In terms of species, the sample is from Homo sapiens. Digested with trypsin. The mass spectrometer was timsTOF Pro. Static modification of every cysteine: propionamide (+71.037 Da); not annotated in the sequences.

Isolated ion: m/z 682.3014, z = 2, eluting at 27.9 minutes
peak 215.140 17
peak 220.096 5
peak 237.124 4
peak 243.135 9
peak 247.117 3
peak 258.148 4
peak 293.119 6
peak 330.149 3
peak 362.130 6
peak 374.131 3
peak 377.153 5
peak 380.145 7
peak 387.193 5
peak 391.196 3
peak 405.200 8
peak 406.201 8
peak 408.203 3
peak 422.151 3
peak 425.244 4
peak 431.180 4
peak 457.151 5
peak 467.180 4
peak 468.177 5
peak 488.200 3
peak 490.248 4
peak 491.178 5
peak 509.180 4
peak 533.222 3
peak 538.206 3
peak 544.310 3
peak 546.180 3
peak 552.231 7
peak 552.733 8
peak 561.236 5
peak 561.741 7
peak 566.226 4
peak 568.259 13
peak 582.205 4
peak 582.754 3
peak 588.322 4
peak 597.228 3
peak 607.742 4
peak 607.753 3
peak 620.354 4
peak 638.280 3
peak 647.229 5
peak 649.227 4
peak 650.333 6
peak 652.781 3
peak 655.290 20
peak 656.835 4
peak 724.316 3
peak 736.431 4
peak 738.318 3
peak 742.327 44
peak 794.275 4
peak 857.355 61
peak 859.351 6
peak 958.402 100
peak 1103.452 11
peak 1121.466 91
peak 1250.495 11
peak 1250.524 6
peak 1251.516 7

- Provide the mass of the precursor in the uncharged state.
  It comes to 1362.588 Da, via (m/z − 1.00728) × 2.

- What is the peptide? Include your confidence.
  1) LEYTDSSYEEK [almost certain, 99%]

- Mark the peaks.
  y8 958.402; y9 1121.466; y7 857.355; y6 742.327; y5 655.290; a2 215.140; y4 568.259; y9-H2O 1103.452; b2 243.135; y9-H2O^2 isotope 552.733; b3 406.201; y3 405.200; internal YTD 380.145; y9-H2O^2 552.231; y9^2 isotope 561.741; y9^2 561.236; y3-H2O 387.193; internal YTDS 467.180; y2-H2O 258.148; y6-H2O 724.316

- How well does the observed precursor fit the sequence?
  Theory gives m/z 682.2986; the error is then +4.1 ppm.

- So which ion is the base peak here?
  It is y8 at m/z 958.402: the last 8 residues (TDSSYEEK), charge 1+.

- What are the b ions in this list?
  b2 and b3.

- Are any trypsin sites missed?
  The peptide contains none.